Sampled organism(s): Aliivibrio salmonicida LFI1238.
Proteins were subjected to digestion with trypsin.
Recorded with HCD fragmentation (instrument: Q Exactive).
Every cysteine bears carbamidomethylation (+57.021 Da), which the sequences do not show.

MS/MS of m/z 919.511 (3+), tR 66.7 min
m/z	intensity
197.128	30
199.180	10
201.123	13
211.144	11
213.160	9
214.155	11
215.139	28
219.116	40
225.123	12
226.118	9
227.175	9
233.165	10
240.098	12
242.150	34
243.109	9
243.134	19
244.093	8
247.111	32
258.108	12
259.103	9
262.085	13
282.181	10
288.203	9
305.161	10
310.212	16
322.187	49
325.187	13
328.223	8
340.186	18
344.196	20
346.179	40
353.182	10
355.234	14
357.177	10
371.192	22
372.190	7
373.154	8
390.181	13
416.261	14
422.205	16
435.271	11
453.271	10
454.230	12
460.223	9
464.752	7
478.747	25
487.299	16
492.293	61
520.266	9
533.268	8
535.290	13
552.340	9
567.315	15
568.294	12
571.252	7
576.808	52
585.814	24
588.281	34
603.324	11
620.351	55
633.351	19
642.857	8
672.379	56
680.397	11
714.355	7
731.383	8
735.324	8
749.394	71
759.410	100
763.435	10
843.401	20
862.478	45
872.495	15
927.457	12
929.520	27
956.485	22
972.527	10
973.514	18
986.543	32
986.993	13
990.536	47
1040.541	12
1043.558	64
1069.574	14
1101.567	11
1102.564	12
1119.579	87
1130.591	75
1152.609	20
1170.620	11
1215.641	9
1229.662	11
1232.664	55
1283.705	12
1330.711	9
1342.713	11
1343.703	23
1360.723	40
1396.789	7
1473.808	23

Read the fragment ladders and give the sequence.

A precursor at m/z 919.511 with charge 3+ means a neutral mass of 2755.511 Da.

Series: y; read from: C-terminus; start: water plus a proton (19.018):
y2 322.187: +303.169 = a gap that could be F + R
y3 435.271: +113.084 = L/I
y4 492.293: +57.022 = G
y5 620.351: +128.058 = Q
y6 749.394: +129.043 = E
y7 862.478: +113.084 = L/I
y8 990.536: +128.058 = Q
y9 1119.579: +129.043 = E
y10 1232.664: +113.085 = L/I
y11 1360.723: +128.059 = Q
y12 1473.808: +113.085 = L/I
The last y ion falls 1282.71 short of MH+, which corresponds to a gap (residues unknown)

b ladder from the N-terminus, baseline proton = 1.007:
b2 262.085: +261.078 = a gap that could be C(+57.02) + T, or M(+15.99) + N
b3 390.181: +128.096 = K
b? 714.355: +324.174 = a gap (residues unknown)
b? 843.401: +129.046 = E
b? 956.485: +113.084 = L/I
b? 1069.574: +113.089 = L/I
b? 1170.620: +101.046 = T
b? 1283.705: +113.085 = L/I
b? 1396.789: +113.084 = L/I

These steps get as far as [261.078 Da]K[324.174 Da]ELLTLLQLEQLEQGL[303.169 Da], leaving the gaps open. L stands for leucine or isoleucine, which have the same mass.

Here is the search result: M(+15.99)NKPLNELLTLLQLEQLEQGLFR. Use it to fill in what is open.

261.078 Da is M(+15.99)N, whose residues add up to 261.078.
324.174 Da is PLN, whose residues add up to 324.180.
303.169 Da is FR, whose residues add up to 303.170.
Total: 2755.494 Da calculated, 2755.511 Da from the precursor.

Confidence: 90%
Peak labels:
* 322.19 = y2
* 435.27 = y3
* 492.29 = y4
* 620.35 = y5
* 749.39 = y6
* 862.48 = y7
* 990.54 = y8
* 1119.58 = y9
* 1232.66 = y10
* 1360.72 = y11
* 1473.81 = y12
* 262.09 = b2
* 390.18 = b3
* 714.36 = b6
* 843.40 = b7
* 422.21 = b7²⁺
* 956.49 = b8
* 478.75 = b8²⁺
* 1069.57 = b9
* 535.29 = b9²⁺
* 1170.62 = b10
* 585.81 = b10²⁺
* 1283.71 = b11
* 1396.79 = b12
* 305.16 = y2-NH3
* 603.32 = y5-NH3
* 731.38 = y6-H2O
* 972.53 = y8-H2O
* 973.51 = y8-NH3
* 1101.57 = y9-H2O
* 1215.64 = y10-NH3
* 1342.71 = y11-H2O
* 1343.70 = y11-NH3
* 373.15 = b3-NH3
* 1152.61 = b10-H2O
* 576.81 = b10-H2O²⁺
* 633.35 = b11-H2O²⁺
* 197.13 = internal LT-H2O
* 199.18 = internal LL-CO
* 211.14 = internal PL
* 214.16 = internal LQ-CO
* 215.14 = internal LT
* 225.12 = internal EL-H2O
* 227.18 = internal LL
* 240.10 = internal EQ-H2O
* 242.15 = internal LQ
* 243.13 = internal EL
* 244.09 = internal NE
* 258.11 = internal EQ
* 310.21 = internal LLT-H2O
* 325.19 = internal PLN
* 328.22 = internal LLT
* 353.18 = internal QLE-H2O
* 355.23 = internal LLQ
* 357.18 = internal LNE
* 371.19 = internal QLE
* 454.23 = internal PLNE
* 567.32 = internal PLNEL
* 680.40 = internal PLNELL
* 1102.56 = y9-H2O M+1